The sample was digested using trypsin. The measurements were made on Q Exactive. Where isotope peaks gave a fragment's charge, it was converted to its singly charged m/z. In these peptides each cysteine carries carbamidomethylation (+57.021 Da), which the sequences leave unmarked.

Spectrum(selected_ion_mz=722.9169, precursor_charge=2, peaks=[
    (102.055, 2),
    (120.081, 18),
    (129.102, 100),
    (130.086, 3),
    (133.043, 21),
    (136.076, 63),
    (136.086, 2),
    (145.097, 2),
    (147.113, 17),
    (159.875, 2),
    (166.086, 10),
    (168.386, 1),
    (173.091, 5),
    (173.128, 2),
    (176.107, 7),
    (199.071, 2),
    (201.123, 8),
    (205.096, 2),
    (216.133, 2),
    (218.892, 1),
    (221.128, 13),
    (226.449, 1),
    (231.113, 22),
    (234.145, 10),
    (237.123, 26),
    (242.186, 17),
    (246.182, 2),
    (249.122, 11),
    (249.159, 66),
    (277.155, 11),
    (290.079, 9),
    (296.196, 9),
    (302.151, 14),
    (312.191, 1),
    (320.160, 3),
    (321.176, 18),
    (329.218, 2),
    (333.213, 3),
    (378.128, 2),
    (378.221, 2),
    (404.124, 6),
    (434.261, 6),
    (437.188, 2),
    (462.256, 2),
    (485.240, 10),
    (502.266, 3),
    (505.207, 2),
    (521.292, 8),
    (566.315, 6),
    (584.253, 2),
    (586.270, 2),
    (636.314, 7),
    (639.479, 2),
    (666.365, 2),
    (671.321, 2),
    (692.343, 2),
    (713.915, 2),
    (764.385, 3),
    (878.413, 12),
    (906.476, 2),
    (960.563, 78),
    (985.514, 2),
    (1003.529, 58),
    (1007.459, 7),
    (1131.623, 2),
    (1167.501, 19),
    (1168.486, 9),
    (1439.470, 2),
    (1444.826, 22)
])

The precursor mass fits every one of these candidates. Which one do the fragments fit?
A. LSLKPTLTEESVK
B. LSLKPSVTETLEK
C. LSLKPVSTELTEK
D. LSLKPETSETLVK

A, LSLKPTLTEESVK.

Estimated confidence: 0.99
Identified fragments: immonium E at 102.055 | y1-H2O at 129.102 | y1-NH3 at 130.086 | y1 at 147.113 | a2 at 173.128 | b2 at 201.123 | y2 at 246.182 | b3-H2O at 296.196 | b6-NH3^2 at 312.191 | y3 at 333.213 | y4 at 462.256 | y9^2 at 502.266 | y10^2 at 566.315 | y12^2 at 666.365 | y6 at 692.343 | precursor-H2O^2 at 713.915 | y8 at 906.476 | y9-H2O at 985.514 | y9 at 1003.529 | y10 at 1131.623 | precursor at 1444.826